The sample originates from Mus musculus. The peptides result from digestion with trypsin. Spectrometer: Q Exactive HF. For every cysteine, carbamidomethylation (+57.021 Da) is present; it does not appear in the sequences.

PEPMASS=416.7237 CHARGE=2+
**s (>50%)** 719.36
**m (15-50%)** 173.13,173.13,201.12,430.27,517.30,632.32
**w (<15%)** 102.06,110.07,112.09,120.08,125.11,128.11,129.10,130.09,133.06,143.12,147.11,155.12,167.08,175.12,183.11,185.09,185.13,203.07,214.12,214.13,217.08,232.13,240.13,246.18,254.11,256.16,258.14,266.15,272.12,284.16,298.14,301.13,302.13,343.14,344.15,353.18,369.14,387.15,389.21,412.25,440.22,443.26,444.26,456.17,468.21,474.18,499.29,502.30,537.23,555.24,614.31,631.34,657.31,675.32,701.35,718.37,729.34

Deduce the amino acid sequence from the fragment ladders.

The precursor ion (m/z 416.7237, charge 2+) has a neutral mass of 831.433 Da.

Take water plus a proton (19.018) as the start and read the y series from the C-terminus:
y1 147.11: +128.09 = K
y2 246.18: +99.07 = V
y4 430.27: +184.09 = a gap, perhaps P + S
y5 517.30: +87.03 = S
y6 632.32: +115.02 = D
y7 719.36: +87.04 = S
From the last y ion to the whole peptide (MH+): 113.08 = L/I

These steps get as far as LSDS{184.09}VK, leaving the gaps open. Read L as L or I.

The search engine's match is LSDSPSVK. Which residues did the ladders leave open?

184.09: PS, 184.085 by calculation
Peptide mass: 831.434 Da (calculated).

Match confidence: high
Fragment assignments: 147.11 -> y1+, 246.18 -> y2+, 430.27 -> y4+, 517.30 -> y5+, 632.32 -> y6+, 719.36 -> y7+, 201.12 -> b2+, 129.10 -> y1-H2O+, 130.09 -> y1-NH3+, 412.25 -> y4-H2O+, 499.29 -> y5-H2O+, 614.31 -> y6-H2O+, 701.35 -> y7-H2O+, 183.11 -> b2-H2O+, 298.14 -> b3-H2O+, 173.13 -> a2+, 167.08 -> SP-H2O internal, 185.09 -> SP internal, 203.07 -> SD internal, 254.11 -> SPS-H2O internal, 266.15 -> PSV-H2O internal, 272.12 -> SPS internal, 284.16 -> PSV internal, 387.15 -> SDSP internal